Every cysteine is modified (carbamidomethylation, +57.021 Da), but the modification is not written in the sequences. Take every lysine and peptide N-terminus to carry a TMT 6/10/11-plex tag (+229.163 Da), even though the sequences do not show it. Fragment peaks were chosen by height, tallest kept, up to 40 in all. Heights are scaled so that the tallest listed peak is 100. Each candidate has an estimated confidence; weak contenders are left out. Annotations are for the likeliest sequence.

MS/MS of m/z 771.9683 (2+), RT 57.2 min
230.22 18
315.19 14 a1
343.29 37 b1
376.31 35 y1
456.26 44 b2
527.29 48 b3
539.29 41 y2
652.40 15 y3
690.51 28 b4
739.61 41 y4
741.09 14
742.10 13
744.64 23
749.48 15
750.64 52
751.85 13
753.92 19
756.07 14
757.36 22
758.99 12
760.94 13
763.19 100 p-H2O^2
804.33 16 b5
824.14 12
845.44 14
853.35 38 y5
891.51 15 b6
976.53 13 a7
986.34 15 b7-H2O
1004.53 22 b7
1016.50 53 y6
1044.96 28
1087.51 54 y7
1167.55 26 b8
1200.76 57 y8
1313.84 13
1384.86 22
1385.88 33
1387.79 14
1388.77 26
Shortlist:
1. LLAYNSLYK (confidence 99%)
Modified residues: only the fixed ones; Elemental formula: C68[13C]8H121N13[15N]2O18; Bond coverage: 8 of 8; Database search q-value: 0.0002; Protein's organism: Mus musculus; Observed mass: 1541.922 Da; Residues whose order the peaks leave open: none

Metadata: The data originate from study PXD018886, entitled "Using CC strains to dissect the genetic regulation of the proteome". Source organism: Mus musculus. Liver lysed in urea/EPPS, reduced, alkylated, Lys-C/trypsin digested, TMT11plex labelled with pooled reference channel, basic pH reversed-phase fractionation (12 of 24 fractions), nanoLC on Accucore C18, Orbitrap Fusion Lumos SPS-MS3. Experimental condition: material: liver; strain: Collaborative Cross inbred strains (mixed); mixed: 10 Collaborative Cross mice of both sexes plus pooled reference channel. Digest: trypsin. Instrument and fragmentation method: Orbitrap Fusion Lumos, CID. Fragments were measured at unit resolution, so match them within 0.5 m/z.